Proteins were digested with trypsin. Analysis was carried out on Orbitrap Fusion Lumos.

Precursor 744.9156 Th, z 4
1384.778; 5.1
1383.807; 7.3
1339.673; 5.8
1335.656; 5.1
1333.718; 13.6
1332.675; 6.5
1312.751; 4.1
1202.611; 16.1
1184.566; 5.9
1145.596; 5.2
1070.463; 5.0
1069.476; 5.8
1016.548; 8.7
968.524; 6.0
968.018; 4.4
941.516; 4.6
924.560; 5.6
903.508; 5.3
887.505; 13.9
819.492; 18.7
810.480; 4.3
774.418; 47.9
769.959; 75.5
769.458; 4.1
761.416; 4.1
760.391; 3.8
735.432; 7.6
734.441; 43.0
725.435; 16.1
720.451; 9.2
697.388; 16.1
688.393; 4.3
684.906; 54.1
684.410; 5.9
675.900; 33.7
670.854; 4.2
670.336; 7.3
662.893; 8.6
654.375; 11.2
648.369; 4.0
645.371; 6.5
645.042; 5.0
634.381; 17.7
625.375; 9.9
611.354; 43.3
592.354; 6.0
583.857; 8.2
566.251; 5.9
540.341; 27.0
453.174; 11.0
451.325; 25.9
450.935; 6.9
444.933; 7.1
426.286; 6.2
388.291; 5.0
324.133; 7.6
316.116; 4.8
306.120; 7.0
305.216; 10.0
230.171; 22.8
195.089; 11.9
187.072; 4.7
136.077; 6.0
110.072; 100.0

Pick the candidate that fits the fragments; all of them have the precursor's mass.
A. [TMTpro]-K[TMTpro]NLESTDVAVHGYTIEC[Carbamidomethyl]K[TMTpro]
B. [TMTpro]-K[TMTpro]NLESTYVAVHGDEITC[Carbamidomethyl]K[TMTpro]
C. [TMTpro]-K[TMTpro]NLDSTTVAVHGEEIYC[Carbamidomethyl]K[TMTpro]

(C)

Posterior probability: 99%
Peaks accounted for:
y1	451.325
y2	611.354
y3	774.418
y4	887.505
y5	1016.548
y6	1145.596
y7	1202.611
y8	1339.673
y8²⁺	670.336
b2²⁺	426.286
b4²⁺	540.341
b5²⁺	583.857
b6²⁺	634.381
b7²⁺	684.906
b8²⁺	734.441
b9²⁺	769.959
b10²⁺	819.492
b11³⁺	592.354
b13³⁺	654.375
b14³⁺	697.388
b6-H2O²⁺	625.375
b7-H2O²⁺	675.900
b8-H2O²⁺	725.435
b10-H2O²⁺	810.480
internal GE	187.072
internal HG	195.089
internal HGE-H2O	306.120
internal GEE	316.116
internal HGE	324.133
internal HGEE	453.174
imm(H)	110.072
imm(Y)	136.077
tag ion	305.216